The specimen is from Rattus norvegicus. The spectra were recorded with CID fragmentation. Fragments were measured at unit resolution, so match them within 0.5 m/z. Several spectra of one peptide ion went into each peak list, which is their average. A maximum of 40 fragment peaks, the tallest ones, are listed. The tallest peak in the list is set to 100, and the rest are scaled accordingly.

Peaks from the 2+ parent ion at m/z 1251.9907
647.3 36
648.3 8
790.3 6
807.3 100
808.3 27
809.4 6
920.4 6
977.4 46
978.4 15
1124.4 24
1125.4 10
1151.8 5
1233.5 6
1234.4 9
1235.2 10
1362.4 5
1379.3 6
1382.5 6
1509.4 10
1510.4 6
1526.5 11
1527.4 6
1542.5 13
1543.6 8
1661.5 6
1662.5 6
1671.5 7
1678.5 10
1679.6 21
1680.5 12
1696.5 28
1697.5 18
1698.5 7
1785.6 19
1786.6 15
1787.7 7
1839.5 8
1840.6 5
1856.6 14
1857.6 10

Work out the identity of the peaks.
647.3,y5
807.3,y6 +C(cam)
920.4,y7 +I
977.4,y8 +G
1124.4,y9 +F
1382.5,y11 +EE
1542.5,y12 +C(cam)
1671.5,y13 +E
1785.6,y14 +N
1379.3,b11
1526.5,b12 +F
1696.5,b14 +GI
1856.6,b15 +C(cam)
790.3,y6-NH3
1362.4,b11-NH3
1509.4,b12-NH3
1678.5,b14-H2O
1679.6,b14-NH3
1839.5,b15-NH3
648.3,y5 M+1
808.3,y6 M+1
978.4,y8 M+1
1125.4,y9 M+1
1510.4,b12-NH3 M+1
1527.4,b12 M+1
1543.6,y12 M+1
1680.5,b14-NH3 M+1
1697.5,b14 M+1
1786.6,y14 M+1
1840.6,b15-NH3 M+1
1857.6,b15 M+1

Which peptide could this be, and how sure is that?
NSC(cam)QDINEC(cam)EEFGIC(cam)PQSC(cam)R (confidence 0.99)

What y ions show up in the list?
y5, y6, y7, y8, y9, y11, y12, y13 and y14.

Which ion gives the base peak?
Ion: y6. m/z: 807.3. Corresponds to the last 6 residues (CPQSCR), charge 1+.

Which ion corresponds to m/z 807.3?
Peak m/z 807.3 -> y6: the last 6 residues (CPQSCR), charge 1+.

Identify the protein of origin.
Low-density lipoprotein receptor-related protein 2 (Lrp2, P98158), residues 4005 to 4024.